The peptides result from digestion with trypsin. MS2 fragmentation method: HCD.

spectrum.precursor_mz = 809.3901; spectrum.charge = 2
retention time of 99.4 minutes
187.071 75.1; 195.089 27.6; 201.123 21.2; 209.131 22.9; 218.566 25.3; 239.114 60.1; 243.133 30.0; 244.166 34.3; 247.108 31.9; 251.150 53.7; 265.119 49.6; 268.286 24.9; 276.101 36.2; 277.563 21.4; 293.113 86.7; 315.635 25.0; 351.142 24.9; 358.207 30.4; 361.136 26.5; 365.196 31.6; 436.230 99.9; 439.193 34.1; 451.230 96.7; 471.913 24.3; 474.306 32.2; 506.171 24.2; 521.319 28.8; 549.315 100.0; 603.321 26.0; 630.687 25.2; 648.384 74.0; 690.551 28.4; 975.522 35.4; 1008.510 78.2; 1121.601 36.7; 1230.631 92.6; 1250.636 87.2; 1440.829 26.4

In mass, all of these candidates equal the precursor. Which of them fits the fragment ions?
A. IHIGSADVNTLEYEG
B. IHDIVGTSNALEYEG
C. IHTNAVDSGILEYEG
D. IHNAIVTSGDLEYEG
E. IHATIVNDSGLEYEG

Pick D, IHNAIVTSGDLEYEG. For the b and y ions, the match counts are 4 for A, 4 for B, 4 for C, 8 for D and 4 for E.

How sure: 0.99
Matched peaks: y2-H2O = 187.071, b2 = 251.150, internal TSGD = 361.136, b3 = 365.196, b4 = 436.230, a5 = 521.319, b5 = 549.315, b6 = 648.384, b10 = 1008.510, b11 = 1121.601, b12 = 1250.636